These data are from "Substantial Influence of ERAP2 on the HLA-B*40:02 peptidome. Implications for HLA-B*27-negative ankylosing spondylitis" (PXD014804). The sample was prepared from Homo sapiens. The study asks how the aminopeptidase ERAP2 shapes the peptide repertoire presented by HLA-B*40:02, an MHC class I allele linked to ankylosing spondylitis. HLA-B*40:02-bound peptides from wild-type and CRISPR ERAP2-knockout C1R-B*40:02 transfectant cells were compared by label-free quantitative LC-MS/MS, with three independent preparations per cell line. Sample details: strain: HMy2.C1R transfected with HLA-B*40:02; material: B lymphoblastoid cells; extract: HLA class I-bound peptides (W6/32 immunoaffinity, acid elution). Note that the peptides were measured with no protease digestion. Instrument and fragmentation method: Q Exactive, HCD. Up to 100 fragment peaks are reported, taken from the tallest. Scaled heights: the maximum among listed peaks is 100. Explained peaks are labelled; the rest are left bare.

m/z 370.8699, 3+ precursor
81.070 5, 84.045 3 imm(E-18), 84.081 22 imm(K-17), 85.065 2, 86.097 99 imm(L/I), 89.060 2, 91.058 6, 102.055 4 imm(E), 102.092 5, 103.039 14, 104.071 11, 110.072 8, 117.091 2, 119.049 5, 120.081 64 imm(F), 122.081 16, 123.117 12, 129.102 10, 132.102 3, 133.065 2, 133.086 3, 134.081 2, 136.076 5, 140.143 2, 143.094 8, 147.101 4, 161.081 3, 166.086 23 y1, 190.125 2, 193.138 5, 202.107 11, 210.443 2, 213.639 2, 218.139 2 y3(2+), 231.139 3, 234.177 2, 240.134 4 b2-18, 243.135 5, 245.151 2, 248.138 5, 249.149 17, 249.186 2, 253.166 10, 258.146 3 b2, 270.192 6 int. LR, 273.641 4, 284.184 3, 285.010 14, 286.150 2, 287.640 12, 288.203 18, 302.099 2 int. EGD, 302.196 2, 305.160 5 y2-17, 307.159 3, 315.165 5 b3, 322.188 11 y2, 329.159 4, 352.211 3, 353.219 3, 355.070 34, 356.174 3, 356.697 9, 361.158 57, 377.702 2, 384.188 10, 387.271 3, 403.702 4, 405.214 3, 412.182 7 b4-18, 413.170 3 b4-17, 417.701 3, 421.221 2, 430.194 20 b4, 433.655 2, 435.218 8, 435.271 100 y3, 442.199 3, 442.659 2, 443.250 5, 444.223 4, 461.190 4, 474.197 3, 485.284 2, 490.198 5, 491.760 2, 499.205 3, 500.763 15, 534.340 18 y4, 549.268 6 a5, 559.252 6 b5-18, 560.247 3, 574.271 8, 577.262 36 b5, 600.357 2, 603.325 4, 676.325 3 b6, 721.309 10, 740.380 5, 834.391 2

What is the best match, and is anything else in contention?
1. KEGDFVLRF: 99%
Further peaks fit a co-eluting peptide: HDHALM[Oxidation]IIF, charge 3, m/z 371.52; its peaks: b4 461.19, b5 574.27, b6 721.31, b7 834.39